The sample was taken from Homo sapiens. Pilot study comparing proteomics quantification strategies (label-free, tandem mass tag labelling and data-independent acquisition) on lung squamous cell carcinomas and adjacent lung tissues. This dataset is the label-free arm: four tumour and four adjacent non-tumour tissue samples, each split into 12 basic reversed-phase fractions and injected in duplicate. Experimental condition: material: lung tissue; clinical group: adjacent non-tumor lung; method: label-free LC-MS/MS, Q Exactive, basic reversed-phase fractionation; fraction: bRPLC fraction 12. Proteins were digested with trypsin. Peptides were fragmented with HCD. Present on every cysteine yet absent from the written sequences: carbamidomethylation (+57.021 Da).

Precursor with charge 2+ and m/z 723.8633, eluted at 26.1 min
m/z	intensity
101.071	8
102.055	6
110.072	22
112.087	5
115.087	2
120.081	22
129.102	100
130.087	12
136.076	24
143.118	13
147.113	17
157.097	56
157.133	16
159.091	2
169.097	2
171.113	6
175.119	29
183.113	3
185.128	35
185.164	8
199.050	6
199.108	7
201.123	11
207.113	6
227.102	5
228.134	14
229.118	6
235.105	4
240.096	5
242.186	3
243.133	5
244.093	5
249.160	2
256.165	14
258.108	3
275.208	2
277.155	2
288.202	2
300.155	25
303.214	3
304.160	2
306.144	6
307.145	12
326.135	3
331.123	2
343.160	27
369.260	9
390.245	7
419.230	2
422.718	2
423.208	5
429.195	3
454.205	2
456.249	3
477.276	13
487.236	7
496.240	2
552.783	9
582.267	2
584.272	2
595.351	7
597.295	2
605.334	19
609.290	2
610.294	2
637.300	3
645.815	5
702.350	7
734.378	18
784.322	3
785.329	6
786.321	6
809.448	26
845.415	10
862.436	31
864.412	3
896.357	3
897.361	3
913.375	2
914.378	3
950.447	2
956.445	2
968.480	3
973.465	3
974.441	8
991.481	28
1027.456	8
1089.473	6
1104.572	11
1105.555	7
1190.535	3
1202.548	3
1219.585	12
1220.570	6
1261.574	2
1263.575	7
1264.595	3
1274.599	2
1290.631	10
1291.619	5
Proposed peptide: (+43.01)-LADLEQEQSSKR
Estimated confidence: very high
PTMs: carbamylation on the N-terminus
Calculated mass: 1445.7110 Da
Mass error: +0.7 ppm
Matched intensity: 55%
Bond coverage: 11 of 11
Protein: Specifically androgen-regulated gene protein (SARG, Q9BW04)
Position in protein: 547-558
Protein's organism: Homo sapiens
Neutral mass: 1445.712 Da
Order not fixed by the main ion series: none
Peak assignments: 101.071: immonium Q; 102.055: immonium E; 112.087: immonium R-NH3; 129.102: a1; 157.097: b1; 175.119: y1; 201.123: internal DL-CO; 228.134: b2; 229.118: internal DL; 240.096: internal EQ-H2O; 243.133: internal LE; 258.108: internal EQ; 300.155: internal ADL; 303.214: y2; 343.160: b3; 390.245: y3; 422.718: y7-H2O++; 423.208: y7-NH3++; 429.195: internal ADLE; 456.249: b4; 477.276: y4; 487.236: y8-H2O++; 496.240: y8++; 552.783: y9++; 605.334: y5; 610.294: y10++; 637.300: y11-NH3++; 645.815: y11++; 734.378: y6; 845.415: y7-NH3; 862.436: y7; 973.465: y8-H2O; 974.441: y8-NH3; 991.481: y8; 1104.572: y9; 1202.548: y10-NH3; 1219.585: y10; 1290.631: y11